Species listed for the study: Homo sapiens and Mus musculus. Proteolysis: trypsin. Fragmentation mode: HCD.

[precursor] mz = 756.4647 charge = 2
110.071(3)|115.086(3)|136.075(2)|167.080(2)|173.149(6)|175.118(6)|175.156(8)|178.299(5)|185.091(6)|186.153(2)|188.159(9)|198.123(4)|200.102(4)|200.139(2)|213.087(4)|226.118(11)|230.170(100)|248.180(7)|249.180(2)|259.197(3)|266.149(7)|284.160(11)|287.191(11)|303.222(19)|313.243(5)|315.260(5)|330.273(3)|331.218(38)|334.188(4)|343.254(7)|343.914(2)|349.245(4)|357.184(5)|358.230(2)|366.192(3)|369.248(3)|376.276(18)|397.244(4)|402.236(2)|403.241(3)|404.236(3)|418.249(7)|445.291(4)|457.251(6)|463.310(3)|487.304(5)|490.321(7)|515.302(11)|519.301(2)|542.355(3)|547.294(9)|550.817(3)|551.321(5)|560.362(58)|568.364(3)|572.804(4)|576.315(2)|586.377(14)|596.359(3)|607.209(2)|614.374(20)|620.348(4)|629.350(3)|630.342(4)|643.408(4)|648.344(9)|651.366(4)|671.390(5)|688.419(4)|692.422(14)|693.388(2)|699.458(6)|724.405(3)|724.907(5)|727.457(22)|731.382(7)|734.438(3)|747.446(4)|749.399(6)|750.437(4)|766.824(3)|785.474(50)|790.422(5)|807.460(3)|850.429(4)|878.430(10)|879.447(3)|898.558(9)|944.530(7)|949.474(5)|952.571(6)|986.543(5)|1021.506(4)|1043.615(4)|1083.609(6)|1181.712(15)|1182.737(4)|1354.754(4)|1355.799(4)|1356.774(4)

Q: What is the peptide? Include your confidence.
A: (tmt)-TPSVLPQPSK(tmt)
Estimated probability: 0.99
Other candidates: nothing close

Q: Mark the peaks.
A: whole tag (230.170), int(PSV-H2O) (266.149), int(PSV) (284.160), a1 (303.222), b1 (331.218), y1 (376.276), int(PSVL) (397.244), y2 (463.310), a3 (487.304), b3 (515.302), y3-H2O (542.355), y3 (560.362), a4 (586.377), b4-H2O (596.359), b4 (614.374), y4-NH3 (671.390), y4 (688.419), a5 (699.458), b5 (727.457), y5 (785.474), y6 (898.558), b7 (952.571), y9 (1181.712)